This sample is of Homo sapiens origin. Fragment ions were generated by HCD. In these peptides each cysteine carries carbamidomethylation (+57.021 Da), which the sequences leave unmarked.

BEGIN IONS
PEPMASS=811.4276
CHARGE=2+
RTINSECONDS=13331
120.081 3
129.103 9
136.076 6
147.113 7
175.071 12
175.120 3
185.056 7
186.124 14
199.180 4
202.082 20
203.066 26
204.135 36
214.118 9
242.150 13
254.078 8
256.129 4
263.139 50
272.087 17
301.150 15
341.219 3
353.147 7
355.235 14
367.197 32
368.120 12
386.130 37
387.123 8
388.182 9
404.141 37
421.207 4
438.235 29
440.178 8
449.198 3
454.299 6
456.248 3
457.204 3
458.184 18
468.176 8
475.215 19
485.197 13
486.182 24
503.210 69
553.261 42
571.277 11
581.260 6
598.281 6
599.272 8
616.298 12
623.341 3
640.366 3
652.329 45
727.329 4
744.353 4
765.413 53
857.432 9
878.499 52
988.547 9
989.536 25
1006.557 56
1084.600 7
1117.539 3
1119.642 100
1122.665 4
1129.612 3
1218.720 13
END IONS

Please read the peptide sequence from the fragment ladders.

Precursor m/z 811.4276, charge 2+, neutral mass 1620.841 Da.

y series, read from the C-terminus, beginning at water plus a proton (19.018):
y1 147.113: +128.095 = K
y2 204.135: +57.022 = G
y3 367.197: +163.062 = Y
y4 438.235: +71.038 = A
y5 553.261: +115.026 = D
y6 652.329: +99.068 = V
y7 765.413: +113.084 = L/I
y8 878.499: +113.086 = L/I
y9 1006.557: +128.058 = Q
y10 1119.642: +113.085 = L/I
y11 1218.720: +99.078 = V
The whole peptide (MH+) lies 403.13 above the last y ion, matching a gap (residues unknown)

b series, read from the N-terminus, beginning at a proton (1.007):
b2 203.066: +202.059 = a gap (could be A + M, or D + S, in either order)
b4 404.141: +201.075 = a gap (could be N + S, in either order)
b5 503.210: +99.069 = V
b6 616.298: +113.088 = L/I
b7 744.353: +128.055 = Q
b8 857.432: +113.079 = L/I

So far the sequence reads <gap 202.059><gap 201.075>VLQLLVDAYGK, with masses in place of the unread parts. L is written for L/I.

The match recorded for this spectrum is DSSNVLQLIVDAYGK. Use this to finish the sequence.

DS accounts for the 202.059 gap (calc. 202.059).
SN accounts for the 201.075 gap (calc. 201.075).
Total: 1620.836 Da calculated, 1620.841 Da from the precursor.

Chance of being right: 99%
Matched peaks: 147.113 y1 | 204.135 y2 | 367.197 y3 | 438.235 y4 | 553.261 y5 | 652.329 y6 | 765.413 y7 | 878.499 y8 | 1006.557 y9 | 1119.642 y10 | 1218.720 y11 | 203.066 b2 | 404.141 b4 | 503.210 b5 | 616.298 b6 | 744.353 b7 | 857.432 b8 | 129.103 y1-H2O | 186.124 y2-H2O | 421.207 y4-NH3 | 988.547 y9-H2O | 989.536 y9-NH3 | 185.056 b2-H2O | 272.087 b3-H2O | 386.130 b4-H2O | 485.197 b5-H2O | 486.182 b5-NH3 | 598.281 b6-H2O | 599.272 b6-NH3 | 727.329 b7-NH3 | 175.071 a2 | 475.215 a5 | 202.082 int. SN | 214.118 int. NV | 242.150 int. LQ | 301.150 int. SNV | 341.219 int. VLQ | 355.235 int. LQL | 388.182 int. SSNV | 136.076 imm(Y)